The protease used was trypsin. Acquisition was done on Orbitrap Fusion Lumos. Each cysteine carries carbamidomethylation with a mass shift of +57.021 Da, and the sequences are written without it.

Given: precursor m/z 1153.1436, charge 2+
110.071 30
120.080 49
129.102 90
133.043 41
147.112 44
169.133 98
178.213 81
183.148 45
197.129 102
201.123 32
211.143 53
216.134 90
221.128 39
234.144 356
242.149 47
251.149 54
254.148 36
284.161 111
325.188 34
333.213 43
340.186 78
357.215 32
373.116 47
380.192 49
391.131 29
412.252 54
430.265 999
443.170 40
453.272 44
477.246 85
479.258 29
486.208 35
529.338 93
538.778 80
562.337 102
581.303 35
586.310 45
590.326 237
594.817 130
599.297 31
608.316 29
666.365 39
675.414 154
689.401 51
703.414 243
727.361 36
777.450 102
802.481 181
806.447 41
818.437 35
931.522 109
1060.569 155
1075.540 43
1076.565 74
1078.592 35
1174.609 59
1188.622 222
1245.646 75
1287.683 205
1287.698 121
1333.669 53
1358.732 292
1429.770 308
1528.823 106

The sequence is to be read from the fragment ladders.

Precursor: m/z 1153.1436; charge: 2+; neutral mass: 2304.273 Da.

y series, C-terminal end first, starting from the mass of water plus a proton (19.018):
y1 147.112: +128.094 = K
y2 234.144: +87.032 = S
y3 333.213: +99.069 = V
y4 430.265: +97.052 = P
y5 529.338: +99.073 = V
y7 777.450: +248.112 = a gap consistent with F + T
Last y ion to whole peptide (MH+): 1527.83 = unidentified residues

The b series is read from the N-terminus and starts from a proton (1.007):
b2 211.143: +210.136 = a gap consistent with L/I + P
b4 453.272: +242.129 = a gap consistent with E + L/I, or K + N
b5 590.326: +137.054 = H
b6 703.414: +113.088 = L/I
b7 802.481: +99.067 = V
b8 931.522: +129.041 = E
b9 1060.569: +129.047 = E
b10 1188.622: +128.053 = Q
b11 1287.698: +99.076 = V
b12 1358.732: +71.034 = A
b13 1429.770: +71.038 = A
b14 1528.823: +99.053 = V

The steps fix [210.136 Da][242.129 Da]HLVEEQVAAV[248.112 Da]VPVSK, where a mass stands for residues that they leave open. Leu and Ile weigh the same, so both are written L.

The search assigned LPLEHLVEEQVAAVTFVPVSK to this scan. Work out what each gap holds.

210.136 = LP (calculated 210.137)
242.129 = LE (calculated 242.127)
248.112 = TF (calculated 248.116)
Whole peptide: calculated 2304.273 Da, measured 2304.273.

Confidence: 0.99
Labelled peaks:
147.112  y1 +K
234.144  y2 +S
333.213  y3 +V
430.265  y4 +P
529.338  y5 +V
777.450  y7 +TF
211.143  b2 +LP
453.272  b4 +LE
590.326  b5 +H
703.414  b6 +L
802.481  b7 +V
931.522  b8 +E
1060.569  b9 +E
1188.622  b10 +Q
594.817  b10(2+)
1287.698  b11 +V
1358.732  b12 +A
1429.770  b13 +A
1528.823  b14 +V
129.102  y1-H2O
216.134  y2-H2O
412.252  y4-H2O
586.310  b10-NH3(2+)
806.447  b15-H2O(2+)
183.148  a2
562.337  a5
675.414  a6
169.133  int VP-CO
197.129  int VP
201.123  int VT
242.149  int VAA
251.149  int HL
284.161  int PVS
340.186  int PLE
380.192  int LEH
477.246  int PLEH
479.258  int EHLV
689.401  int PLEHLV
110.071  imm. H
120.080  imm. F